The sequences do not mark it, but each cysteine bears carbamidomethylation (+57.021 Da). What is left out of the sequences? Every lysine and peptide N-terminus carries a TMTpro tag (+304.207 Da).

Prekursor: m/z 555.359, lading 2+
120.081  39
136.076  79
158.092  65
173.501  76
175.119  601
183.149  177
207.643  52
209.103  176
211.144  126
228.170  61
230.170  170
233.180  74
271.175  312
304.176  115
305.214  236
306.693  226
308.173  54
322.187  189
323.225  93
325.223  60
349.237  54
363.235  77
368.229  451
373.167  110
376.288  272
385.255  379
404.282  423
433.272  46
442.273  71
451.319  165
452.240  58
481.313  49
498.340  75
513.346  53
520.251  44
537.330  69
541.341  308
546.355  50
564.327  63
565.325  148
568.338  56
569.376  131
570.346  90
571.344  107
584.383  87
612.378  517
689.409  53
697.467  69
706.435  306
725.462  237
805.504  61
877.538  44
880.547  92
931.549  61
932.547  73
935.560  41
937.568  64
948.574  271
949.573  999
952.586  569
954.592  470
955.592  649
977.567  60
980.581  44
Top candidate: VHAIPLR (confidence 98%)
Modifications: only the fixed ones | Monoisotopic mass: 1108.7042 Da | Bonds covered: 5 of 6
Labelled peaks: 175.119 y1, 385.255 y3, 498.340 y4, 569.376 y5, 706.435 y6, 404.282 b1, 541.341 b2, 612.378 b3, 725.462 b4, 363.235 b4²⁺, 158.092 y1-NH3, 271.175 y2-NH3, 368.229 y3-NH3, 481.313 y4-NH3, 689.409 y6-NH3, 376.288 a1, 513.346 a2, 584.383 a3, 697.467 a4, 546.355 parent-H2O²⁺, 183.149 int IP-CO, 209.103 int HA, 211.144 int IP, 322.187 int HAI, 305.214 cleaved tag

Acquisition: Biological source: Rattus norvegicus. Sample details: material: whole brain. Protein cleavage by trypsin. The peptide ions were fragmented by HCD; the mass spectrometer was Orbitrap Fusion.